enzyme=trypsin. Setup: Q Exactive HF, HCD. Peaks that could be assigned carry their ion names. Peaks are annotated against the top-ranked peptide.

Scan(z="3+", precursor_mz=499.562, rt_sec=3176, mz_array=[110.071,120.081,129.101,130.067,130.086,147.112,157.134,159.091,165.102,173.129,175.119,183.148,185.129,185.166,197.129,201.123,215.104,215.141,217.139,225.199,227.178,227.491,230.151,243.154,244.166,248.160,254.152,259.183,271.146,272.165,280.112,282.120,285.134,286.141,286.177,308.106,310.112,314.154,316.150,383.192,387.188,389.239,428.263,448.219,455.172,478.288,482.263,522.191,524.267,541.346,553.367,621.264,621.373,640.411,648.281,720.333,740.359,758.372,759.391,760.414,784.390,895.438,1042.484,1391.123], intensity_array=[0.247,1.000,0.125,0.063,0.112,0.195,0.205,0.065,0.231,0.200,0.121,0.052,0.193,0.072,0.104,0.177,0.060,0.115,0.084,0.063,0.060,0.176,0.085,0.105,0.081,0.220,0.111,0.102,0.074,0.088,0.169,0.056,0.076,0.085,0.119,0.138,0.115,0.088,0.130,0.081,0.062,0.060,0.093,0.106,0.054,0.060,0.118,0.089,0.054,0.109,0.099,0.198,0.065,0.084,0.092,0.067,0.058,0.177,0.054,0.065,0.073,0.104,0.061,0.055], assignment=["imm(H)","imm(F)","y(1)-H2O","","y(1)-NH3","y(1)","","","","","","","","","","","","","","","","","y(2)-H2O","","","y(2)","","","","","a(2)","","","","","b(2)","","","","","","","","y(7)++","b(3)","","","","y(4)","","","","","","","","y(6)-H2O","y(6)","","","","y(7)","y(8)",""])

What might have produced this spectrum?
FC(+57.02)FFHSFFETK, 0.99

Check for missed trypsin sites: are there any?
No site was missed.

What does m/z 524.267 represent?
The signal at m/z 524.267 is annotated y(4): the last 4 residues (FETK), charge 1+.